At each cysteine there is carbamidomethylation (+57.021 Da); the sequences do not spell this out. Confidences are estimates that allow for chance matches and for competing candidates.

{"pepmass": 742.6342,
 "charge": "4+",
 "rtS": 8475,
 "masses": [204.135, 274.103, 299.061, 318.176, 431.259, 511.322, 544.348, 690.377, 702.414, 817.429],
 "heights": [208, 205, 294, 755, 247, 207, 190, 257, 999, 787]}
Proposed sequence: TTLFNLLTGVYEPSEGSVELDGTLLNGK
Chance of being right: 90%
Close rivals: none
Chemical formula: C132H211N31O46
Error: -1.6 ppm
Cleavages seen: 7 of 27
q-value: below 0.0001
Taxon: Streptococcus mutans
Observed mass: 2966.508 Da
Residues whose order the peaks leave open: T1-L6, L7-L20, G22-T23, G27-K28
Assigned peaks:
mz,ion
204.14,y2
318.18,y3
431.26,y4
544.35,y5
702.41,y7
817.43,y8
690.38,b6
274.10,int SEG

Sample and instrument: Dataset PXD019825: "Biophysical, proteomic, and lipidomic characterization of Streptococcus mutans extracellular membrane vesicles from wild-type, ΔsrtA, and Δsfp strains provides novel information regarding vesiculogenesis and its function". The origin of the sample is Streptococcus mutans serotype C. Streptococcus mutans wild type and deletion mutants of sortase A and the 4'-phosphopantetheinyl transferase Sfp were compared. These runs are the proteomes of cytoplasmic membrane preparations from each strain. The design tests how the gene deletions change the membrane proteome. Conditions of this sample: material: cytoplasmic membrane; medium: Terleckyj defined medium; genotype: srtA deletion. The sample was digested using trypsin. These spectra were measured on Q Exactive HF.